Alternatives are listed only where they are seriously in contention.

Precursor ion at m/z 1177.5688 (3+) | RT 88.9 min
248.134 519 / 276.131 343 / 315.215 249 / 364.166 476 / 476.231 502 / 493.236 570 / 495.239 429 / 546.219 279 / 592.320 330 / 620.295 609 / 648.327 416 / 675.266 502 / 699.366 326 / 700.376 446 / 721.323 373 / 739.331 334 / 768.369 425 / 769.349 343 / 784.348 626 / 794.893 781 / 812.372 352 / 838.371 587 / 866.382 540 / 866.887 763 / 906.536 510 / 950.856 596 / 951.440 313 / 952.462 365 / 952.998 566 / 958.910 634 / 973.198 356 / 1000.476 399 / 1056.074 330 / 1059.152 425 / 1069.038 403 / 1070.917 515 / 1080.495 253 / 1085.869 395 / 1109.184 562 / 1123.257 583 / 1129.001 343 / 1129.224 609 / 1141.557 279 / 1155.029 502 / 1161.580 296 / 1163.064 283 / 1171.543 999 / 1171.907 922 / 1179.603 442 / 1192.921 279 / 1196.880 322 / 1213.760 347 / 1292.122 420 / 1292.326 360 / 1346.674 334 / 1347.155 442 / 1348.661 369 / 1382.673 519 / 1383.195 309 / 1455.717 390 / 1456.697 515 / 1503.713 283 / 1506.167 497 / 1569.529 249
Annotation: [(699.37, "y(6)+"), (794.89, "y(14)++"), (1161.58, "y(21)++"), (1347.16, "y(24)++ +LQ[Deamidated]E"), (1382.67, "y(25)++ +A"), (276.13, "b(2)+ +FQ"), (620.30, "b(6)+"), (838.37, "b(8)+ +M[Oxidation]A"), (1080.50, "b(10)+ +LQ[Deamidated]"), (1171.54, "precursor-H2O+++"), (1171.91, "precursor-NH3+++")]
Suggested sequence: FQSSAVM[Oxidation]ALQ[Deamidated]EASEAYLVGLFEDTNLC[Carbamidomethyl]AIHAK
Probability: 65%
Next best: FQSSAVM[Oxidation]ALQEASEAYLVGLFEDTNLC[Carbamidomethyl]AIHAK selected as M+1 20%
A deamidated peptide is hard to tell from a heavier isotope of the unmodified one.
Measured neutral mass: 3529.685 Da

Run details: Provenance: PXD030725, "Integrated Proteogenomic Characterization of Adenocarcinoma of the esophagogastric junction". The sample was obtained from Homo sapiens. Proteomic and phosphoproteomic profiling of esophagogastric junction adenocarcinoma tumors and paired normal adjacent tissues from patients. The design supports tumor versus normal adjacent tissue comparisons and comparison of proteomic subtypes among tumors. Recorded for this sample: material: esophagogastric junction tissue. Digestion protease: trypsin. Spectrometer: autoflex.